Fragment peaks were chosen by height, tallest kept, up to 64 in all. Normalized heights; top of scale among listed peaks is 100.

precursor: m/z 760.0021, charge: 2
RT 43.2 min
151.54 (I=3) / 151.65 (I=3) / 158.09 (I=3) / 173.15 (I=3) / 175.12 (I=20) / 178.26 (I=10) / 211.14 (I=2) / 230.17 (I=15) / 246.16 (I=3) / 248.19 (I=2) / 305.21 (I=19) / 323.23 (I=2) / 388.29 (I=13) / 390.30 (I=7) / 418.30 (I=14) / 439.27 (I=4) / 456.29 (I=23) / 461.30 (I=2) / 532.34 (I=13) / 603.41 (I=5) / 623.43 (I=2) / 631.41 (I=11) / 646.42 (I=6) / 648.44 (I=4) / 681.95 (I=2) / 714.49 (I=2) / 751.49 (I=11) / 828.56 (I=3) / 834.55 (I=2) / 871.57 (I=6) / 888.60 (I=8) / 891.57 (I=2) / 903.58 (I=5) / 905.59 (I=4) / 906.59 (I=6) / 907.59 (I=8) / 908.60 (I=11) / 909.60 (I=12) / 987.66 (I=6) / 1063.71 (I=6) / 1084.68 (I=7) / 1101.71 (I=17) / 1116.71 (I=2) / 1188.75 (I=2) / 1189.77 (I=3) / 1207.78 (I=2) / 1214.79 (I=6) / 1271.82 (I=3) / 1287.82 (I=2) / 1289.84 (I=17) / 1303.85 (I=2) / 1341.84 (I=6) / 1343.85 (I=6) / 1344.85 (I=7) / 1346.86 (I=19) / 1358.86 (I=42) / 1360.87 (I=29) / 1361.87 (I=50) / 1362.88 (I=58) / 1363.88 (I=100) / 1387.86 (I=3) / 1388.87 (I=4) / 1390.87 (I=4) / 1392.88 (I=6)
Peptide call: (tmtpro)-LNVK(tmtpro)PLAR (confident, 99%)
Mods: a TMTpro tag on the N-terminus and a TMTpro tag on K4
Molecular formula: C57[13C]14H125N15[15N]4O16
Calculated monoisotopic mass: 1517.9903 Da
Explained intensity: 28%
Bond coverage: 6 of 7
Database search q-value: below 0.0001
Taxon: Mus musculus
Stretches of unproven order: P5-L6
Peak assignments: 158.09 (y1-NH3+), 175.12 (y1+), 246.16 (y2+), 305.21 (cleaved tag), 390.30 (a1+), 418.30 (b1+), 439.27 (y4-NH3+), 456.29 (y4+), 532.34 (b2+), 603.41 (a3+), 631.41 (b3+), 646.42 (internal NVK(tmtpro)), 714.49 (internal K(tmtpro)PLA), 751.49 (precursor-NH3++), 871.57 (y5-NH3+), 888.60 (y5+), 987.66 (y6+), 1063.71 (b4+), 1084.68 (y7-NH3+), 1101.71 (y7+)

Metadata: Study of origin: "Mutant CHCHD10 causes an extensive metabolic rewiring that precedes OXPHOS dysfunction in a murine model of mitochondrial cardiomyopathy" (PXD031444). The sample analysed here came from Mus musculus. Recorded for this sample: material: heart. Digest: trypsin. Precursors were fragmented using HCD; instrument: Orbitrap Fusion Lumos.